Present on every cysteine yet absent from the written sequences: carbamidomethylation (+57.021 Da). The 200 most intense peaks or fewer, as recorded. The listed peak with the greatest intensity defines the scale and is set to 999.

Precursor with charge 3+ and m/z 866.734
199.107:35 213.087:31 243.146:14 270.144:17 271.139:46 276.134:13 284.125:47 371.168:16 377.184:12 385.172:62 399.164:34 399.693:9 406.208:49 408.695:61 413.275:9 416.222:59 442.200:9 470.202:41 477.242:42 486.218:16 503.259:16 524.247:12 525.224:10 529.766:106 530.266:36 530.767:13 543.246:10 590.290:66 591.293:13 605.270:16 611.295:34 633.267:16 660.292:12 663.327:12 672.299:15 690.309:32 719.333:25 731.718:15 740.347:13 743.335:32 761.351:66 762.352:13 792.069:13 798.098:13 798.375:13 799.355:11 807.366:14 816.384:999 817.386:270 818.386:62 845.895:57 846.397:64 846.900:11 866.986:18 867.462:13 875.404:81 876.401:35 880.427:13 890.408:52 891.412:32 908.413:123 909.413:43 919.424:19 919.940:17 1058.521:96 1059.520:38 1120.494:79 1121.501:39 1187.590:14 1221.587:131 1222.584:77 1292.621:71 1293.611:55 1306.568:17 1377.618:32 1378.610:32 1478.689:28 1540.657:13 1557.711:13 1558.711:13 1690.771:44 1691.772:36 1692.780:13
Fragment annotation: 199.107 b2 | 213.087 PD internal | 270.144 b3 | 276.134 GFA internal | 284.125 PAD internal | 377.184 TGFA internal | 385.172 b4 | 399.164 PDW internal | 399.693 y8-H2O^2 | 406.208 YK[+114.0429] internal | 408.695 y8^2 | 416.222 y4 | 470.202 PDWA internal | 477.242 AYK[+114.0429] internal | 486.218 b5 | 503.259 y5 | 525.224 b6-H2O | 529.766 y9^2 | 530.266 y9^2 13C | 530.767 y9^2 13C2 | 543.246 b6 | 590.290 y6 | 591.293 y6 13C | 611.295 y10^2 | 633.267 PDWAY internal | 663.327 WAYK[+114.0429] internal | 672.299 b7-H2O | 690.309 b7 | 719.333 y7 | 743.335 b8-H2O | 761.351 b8 | 762.352 b8 13C | 798.375 y8-H2O | 799.355 y8-NH3 | 816.384 y8 | 817.386 y8 13C | 818.386 y8 13C2 | 845.895 y14^2 | 846.397 y14^2 13C | 846.900 y14^2 13C2 | 875.404 PDWAYK[+114.0429] internal | 876.401 PDWAYK[+114.0429] internal 13C | 890.408 b9-H2O | 891.412 b9-H2O 13C | 908.413 b9 | 909.413 b9 13C | 919.424 y15^2 | 1058.521 y9 | 1059.520 y9 13C | 1120.494 b11 | 1121.501 b11 13C | 1221.587 y10 | 1222.584 y10 13C | 1292.621 y11 | 1306.568 b12 | 1377.618 b13 | 1378.610 b13 13C | 1478.689 y12 | 1540.657 b14 | 1690.771 y14 | 1691.772 y14 13C | 1692.780 y14 13C2
Potential peptides:
  TPADTGFAFPDWAYK[+114.0429]PESSPGSR (confidence 99%)
Modifications: a diglycine remnant of ubiquitin on K15 | Elemental formula: C117H164N30O38 | Monoisotopic mass: 2597.1823 Da | Intensity explained: 91% | Cleavages seen: 17 of 22 | Protein match: ETS domain-containing transcription factor ERF (Erf, P70459) | Observed mass: 2597.180 Da | Order not shown by the fragments: T1-P2, P10-D11, P20-R23

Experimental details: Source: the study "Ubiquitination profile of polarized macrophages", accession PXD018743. The biological source of the sample is Mus musculus. Digestion of the proteins employed trypsin. Note that the data were acquired on Q Exactive with HCD fragmentation.